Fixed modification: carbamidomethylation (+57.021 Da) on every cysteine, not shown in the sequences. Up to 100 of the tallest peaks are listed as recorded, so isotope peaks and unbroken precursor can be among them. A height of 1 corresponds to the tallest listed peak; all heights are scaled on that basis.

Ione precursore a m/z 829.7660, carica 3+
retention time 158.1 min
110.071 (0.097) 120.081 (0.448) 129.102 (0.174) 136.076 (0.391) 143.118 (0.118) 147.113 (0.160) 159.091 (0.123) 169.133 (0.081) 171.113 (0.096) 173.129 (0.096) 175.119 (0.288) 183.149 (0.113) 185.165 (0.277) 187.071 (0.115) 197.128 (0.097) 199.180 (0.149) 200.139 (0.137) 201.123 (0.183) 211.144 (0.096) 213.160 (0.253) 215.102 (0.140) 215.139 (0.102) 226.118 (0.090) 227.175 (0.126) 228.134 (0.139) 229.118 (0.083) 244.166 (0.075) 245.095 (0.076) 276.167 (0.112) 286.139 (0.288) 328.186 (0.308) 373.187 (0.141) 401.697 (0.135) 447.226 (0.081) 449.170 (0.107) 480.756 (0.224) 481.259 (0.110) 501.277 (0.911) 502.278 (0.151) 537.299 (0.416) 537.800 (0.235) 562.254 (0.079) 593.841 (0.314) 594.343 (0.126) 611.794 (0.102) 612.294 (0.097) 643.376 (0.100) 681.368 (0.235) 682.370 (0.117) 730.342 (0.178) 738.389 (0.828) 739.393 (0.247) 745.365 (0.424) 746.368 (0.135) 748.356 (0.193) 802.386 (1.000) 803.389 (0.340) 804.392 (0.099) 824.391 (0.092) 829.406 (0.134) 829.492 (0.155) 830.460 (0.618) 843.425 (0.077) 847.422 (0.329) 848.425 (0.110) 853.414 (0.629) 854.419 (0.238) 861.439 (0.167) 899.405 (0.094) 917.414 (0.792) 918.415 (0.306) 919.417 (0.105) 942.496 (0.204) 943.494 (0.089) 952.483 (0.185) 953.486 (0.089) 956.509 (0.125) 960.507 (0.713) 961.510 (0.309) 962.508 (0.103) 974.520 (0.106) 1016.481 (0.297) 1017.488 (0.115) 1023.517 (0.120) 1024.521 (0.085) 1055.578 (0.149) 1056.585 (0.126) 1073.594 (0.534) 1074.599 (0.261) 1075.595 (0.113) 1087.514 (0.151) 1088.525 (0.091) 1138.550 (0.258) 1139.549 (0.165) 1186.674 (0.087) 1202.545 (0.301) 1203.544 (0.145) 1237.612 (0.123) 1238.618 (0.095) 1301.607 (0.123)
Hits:
  VLSM[Oxidation]VDSVLLLVDAVDGPM[Oxidation]PQTR | 99%
PTMs: oxidation on M4 and oxidation on M19
Elemental formula: C107H183N27O36S2
Precursor mass error: +0.0 ppm
Share of listed intensity explained: 74%
Bonds covered: 16 of 22
Fragment ions: 802.386 [y7], 501.277 [y4], 738.389 [y7-CH4SO], 917.414 [y8], 960.507 [b9], 853.414 [y8-CH4SO], 1073.594 [b10], 745.365 [y6], 803.389 [y7 13C], 847.422 [b8], 961.510 [b9 13C], 328.186 [int LVD], 918.415 [y8 13C], 1202.545 [y11], 1016.481 [y9], 175.119 [y1], 286.139 [int VDA], 185.165 [a2], 1074.599 [b10 13C], 1138.550 [y11-CH4SO], 213.160 [b2], 739.393 [y7-CH4SO 13C], 854.419 [y8-CH4SO 13C], 681.368 [y6-CH4SO], 942.496 [b9-H2O], 748.356 [b7], 952.483 [y9-CH4SO], 201.123 [int LS], 730.342 [b7-H2O], 1139.549 [y11-CH4SO 13C], 502.278 [y4 13C], 1087.514 [y10], 1055.578 [b10-H2O], 199.180 [int LL-CO], 1203.544 [y11 13C], 373.187 [y6²⁺], 215.102 [int VD], 746.368 [y6 13C], 401.697 [y7²⁺], 227.175 [int LL], 1056.585 [b10-H2O 13C], 1237.612 [y12-CH4SO], 1301.607 [y12], 1023.517 [y10-CH4SO], 143.118 [int AV-CO], 682.370 [y6-CH4SO 13C], 1017.488 [y9 13C], 187.071 [int DA], 1075.595 [b10 13C2], 276.167 [y2], 848.425 [b8 13C], 449.170 [int SM[Oxidation]VD], 919.417 [y8 13C2], 962.508 [b9 13C2], 804.392 [y7 13C2], 173.129 [int LS-CO], 171.113 [int AV], 1238.618 [y12-CH4SO 13C], 899.405 [y8-H2O], 1088.525 [y10 13C], 226.118 [int PQ], 953.486 [y9-CH4SO 13C], 943.494 [b9-H2O 13C], 1186.674 [b11], 1024.521 [y10-CH4SO 13C], 447.226 [b4], 245.095 [int PM[Oxidation]]

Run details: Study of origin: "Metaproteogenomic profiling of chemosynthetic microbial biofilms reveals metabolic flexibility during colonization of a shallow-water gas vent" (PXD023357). The sample: organism: microbial mat metagenome (Epsilon- and Gammaproteobacteria); material: filamentous microbial biofilm; setting: shallow-water marine gas vent, about 3 m depth; extract: total protein, Laemmli buffer and urea, in-gel trypsin digest; method: label-free nanoLC-MS/MS, C18, Q Exactive HF, data-dependent acquisition. Enzyme: trypsin.